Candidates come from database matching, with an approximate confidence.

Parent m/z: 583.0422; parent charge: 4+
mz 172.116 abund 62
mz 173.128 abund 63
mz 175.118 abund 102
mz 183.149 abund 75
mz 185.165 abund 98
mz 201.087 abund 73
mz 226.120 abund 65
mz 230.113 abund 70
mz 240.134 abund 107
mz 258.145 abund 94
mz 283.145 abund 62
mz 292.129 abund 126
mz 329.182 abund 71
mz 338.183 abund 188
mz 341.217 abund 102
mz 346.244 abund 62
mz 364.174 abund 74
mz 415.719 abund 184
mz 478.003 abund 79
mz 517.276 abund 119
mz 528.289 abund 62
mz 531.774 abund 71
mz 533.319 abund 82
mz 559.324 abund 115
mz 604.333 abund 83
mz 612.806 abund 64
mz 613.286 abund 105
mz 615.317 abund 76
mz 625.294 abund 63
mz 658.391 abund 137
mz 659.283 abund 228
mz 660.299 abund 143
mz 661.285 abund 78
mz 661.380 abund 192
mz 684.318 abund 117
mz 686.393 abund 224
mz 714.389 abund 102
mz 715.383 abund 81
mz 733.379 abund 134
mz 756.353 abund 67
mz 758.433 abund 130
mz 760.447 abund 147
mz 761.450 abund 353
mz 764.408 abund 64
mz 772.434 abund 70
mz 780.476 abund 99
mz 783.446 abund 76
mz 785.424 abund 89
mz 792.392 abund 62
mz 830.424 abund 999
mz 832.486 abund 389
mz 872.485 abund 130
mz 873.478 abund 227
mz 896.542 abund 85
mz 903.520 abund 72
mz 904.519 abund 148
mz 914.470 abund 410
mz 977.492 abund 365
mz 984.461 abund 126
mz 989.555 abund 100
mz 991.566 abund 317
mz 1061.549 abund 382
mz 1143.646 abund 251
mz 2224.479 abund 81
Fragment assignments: 346.244 (y3 +KAK) | 604.333 (y5 +EE) | 733.379 (y6 +E) | 830.424 (y7 +P) | 415.719 (y7^2+) | 977.492 (y8 +F) | 528.289 (b5) | 615.317 (b6 +S) | 714.389 (b7 +V) | 785.424 (b8 +A) | 914.470 (b9 +E) | 1061.549 (b10 +F) | 612.806 (b11^2+ +Y) | 686.393 (a7) | 240.134 (int. SVA-H2O) | 258.145 (int. SVA) | 329.182 (int. EKA) | 613.286 (int. PEEEK) | 684.318 (int. PEEEKA)
Assignment: KRAGDSVAEFYQFPEEEKAK (0.99)
Monoisotopic mass: 2328.1386 Da
Mass error: +0.5 ppm
Backbone bonds with an ion: 12 of 19
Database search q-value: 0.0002
Protein: Gcf1p (GCF1, Q59QB8)
Protein positions: 122-141

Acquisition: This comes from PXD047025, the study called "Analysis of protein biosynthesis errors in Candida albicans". The sample material stems from Candida albicans. Glass-bead lysis, then 12% SDS-PAGE with 8 gel fractions per lane and in-gel tryptic digestion. C18 nanoLC with a 92 min gradient on a Q Exactive, DDA top-10 HCD. Reinjections used exclusion lists of the most abundant peptides. Sample conditions: strain: T0; genotype: wild type; material: cells; medium: YPD; time: exponential phase (OD 1.0-1.5). enzyme=trypsin. Measured on Q Exactive.